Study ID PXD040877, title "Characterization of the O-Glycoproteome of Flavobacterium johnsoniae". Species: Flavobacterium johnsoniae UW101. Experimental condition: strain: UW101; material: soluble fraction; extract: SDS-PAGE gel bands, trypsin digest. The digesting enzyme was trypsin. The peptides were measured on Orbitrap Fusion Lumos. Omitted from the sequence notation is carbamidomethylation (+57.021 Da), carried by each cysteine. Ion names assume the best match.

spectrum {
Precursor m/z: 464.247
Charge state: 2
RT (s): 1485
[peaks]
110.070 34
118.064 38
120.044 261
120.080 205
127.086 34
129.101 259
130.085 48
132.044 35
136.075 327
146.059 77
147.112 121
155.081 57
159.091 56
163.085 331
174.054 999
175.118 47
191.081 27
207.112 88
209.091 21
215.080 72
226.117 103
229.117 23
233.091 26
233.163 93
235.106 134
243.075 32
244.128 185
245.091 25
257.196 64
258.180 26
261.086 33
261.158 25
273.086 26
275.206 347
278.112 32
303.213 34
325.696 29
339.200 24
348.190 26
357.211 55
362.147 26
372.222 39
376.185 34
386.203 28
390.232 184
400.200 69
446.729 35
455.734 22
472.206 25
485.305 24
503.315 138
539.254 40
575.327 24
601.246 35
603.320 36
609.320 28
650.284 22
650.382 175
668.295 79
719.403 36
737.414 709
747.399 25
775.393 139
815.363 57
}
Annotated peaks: 120.080 imm F, 129.101 y1-H2O, 130.085 y1-NH3, 147.112 y1, 159.091 imm W, 163.085 a1, 257.196 y2-H2O, 258.180 y2-NH3, 275.206 y2, 278.112 b2, 325.696 y5²⁺, 348.190 int SFI, 357.211 int IDK, 372.222 y3-H2O, 376.185 int FID, 390.232 y3, 455.734 parent-NH3²⁺, 485.305 y4-H2O, 503.315 y4, 650.382 y5, 719.403 y6-H2O, 737.414 y6
Best hit: W(+3.99)SFIDKK
Probability: 0.90
Mods: oxidation to kynurenine on W1; Elemental formula: C44H66N10O12; Calculated monoisotopic mass: 926.4862 Da; Matched intensity: 45%; Backbone bonds with an ion: 6 of 6; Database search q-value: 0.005; Protein's organism: Flavobacterium johnsoniae; Neutral mass: 926.479 Da; Residues whose order the peaks leave open: none